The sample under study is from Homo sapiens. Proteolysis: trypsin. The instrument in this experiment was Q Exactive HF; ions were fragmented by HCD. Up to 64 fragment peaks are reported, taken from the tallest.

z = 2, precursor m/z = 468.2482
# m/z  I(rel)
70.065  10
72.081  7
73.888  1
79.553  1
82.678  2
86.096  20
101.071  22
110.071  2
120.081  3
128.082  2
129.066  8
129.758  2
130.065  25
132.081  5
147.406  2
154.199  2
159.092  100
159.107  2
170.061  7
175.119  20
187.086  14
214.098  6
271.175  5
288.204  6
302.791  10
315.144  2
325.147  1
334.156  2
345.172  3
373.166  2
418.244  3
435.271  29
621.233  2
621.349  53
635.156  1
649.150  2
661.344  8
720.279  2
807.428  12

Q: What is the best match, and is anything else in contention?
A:
1) GAWWFLR 98%

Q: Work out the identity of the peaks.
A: 86.096 = imm(L/I) | 101.071 = a2 | 120.081 = imm(F) | 129.066 = b2 | 159.092 = imm(W) | 175.119 = y1 | 271.175 = y2-NH3 | 288.204 = y2 | 315.144 = b3 | 334.156 = int. WF | 345.172 = int. WW-CO | 373.166 = int. WW | 418.244 = y3-NH3 | 435.271 = y3 | 621.349 = y4 | 807.428 = y5